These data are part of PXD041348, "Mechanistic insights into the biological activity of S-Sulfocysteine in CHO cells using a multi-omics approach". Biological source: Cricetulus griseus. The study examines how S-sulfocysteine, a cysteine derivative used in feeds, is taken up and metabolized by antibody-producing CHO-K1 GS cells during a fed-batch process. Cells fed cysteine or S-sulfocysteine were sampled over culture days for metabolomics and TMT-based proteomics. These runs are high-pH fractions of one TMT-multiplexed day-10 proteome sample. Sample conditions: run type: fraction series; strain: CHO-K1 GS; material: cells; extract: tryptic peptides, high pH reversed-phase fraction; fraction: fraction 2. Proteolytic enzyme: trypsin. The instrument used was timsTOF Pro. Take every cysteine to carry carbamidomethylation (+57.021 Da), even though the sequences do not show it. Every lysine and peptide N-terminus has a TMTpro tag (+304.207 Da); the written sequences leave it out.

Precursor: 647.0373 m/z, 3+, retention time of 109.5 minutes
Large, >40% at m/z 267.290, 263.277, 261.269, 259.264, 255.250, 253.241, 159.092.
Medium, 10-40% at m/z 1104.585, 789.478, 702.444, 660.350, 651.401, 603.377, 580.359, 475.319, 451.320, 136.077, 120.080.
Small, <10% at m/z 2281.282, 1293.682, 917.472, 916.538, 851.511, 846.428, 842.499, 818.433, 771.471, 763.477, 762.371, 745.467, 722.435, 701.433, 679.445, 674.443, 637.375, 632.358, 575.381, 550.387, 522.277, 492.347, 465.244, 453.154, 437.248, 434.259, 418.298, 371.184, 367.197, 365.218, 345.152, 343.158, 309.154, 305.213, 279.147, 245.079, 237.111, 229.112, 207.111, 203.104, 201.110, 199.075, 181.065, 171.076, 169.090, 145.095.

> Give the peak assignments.
ion	m/z
y(1)	451.320
y(2)	580.359
y(3)	651.401
y(4)	722.435
b(1)	418.298
b(2)	475.319
b(3)	603.377
b(4)	702.444
b(5)	789.478
b(8)	1104.585
y(10)-NH3^2	660.350
b(5)-H2O	771.471
b(6)-H2O	842.499
a(3)	575.381
whole tag	305.213

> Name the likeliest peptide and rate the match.
1. LGQVSAEDLAAEK (99%)